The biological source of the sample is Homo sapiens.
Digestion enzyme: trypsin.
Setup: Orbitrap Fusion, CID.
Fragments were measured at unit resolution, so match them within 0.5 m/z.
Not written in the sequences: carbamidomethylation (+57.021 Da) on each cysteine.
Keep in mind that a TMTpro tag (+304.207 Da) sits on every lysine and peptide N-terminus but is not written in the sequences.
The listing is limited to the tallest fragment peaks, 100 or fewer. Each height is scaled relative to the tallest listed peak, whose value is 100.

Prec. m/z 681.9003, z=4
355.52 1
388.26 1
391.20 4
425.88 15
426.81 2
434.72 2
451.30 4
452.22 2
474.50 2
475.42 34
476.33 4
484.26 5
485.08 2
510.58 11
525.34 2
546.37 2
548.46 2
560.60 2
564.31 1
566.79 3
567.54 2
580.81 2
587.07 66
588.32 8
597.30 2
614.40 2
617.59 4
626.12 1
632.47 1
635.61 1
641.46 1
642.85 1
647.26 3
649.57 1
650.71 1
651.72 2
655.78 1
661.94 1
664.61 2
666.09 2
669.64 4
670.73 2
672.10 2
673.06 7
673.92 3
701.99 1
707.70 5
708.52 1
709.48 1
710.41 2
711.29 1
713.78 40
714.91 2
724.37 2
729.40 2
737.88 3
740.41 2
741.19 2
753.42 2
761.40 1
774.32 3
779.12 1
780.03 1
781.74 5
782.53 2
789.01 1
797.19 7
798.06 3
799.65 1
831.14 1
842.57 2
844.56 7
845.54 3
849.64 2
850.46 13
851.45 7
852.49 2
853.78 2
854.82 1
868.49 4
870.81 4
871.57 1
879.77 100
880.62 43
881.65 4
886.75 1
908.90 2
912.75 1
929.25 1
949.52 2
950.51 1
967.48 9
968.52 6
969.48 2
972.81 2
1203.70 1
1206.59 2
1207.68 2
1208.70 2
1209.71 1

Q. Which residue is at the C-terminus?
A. Residue: arginine (R).

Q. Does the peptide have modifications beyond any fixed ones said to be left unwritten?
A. No.

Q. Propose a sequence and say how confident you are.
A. YEIASVPVSLQTLKPVTDR
Confidence: very high

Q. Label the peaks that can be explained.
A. 391.20 is y3, 510.58 is y6++, 879.77 is y13++, 597.30 is b2, 710.41 is b3, 868.49 is b5, 967.48 is b6, 850.46 is b5-H2O, 425.88 is b5-H2O++, 949.52 is b6-H2O, 587.07 is y13+++ or y5, 851.45 is b5-H2O 13C, 950.51 is b6-H2O 13C, 968.52 is b6 13C

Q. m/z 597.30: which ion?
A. The peak at m/z 597.30 is assigned to b2, which represents the first 2 residues (YE), charge 1+.

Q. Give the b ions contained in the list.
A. b2, b3, b5 and b6.

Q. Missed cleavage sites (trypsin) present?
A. No missed sites.

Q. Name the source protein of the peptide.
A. WD repeat-containing protein WRAP73 (WRAP73, Q9P2S5), residues 308 to 326.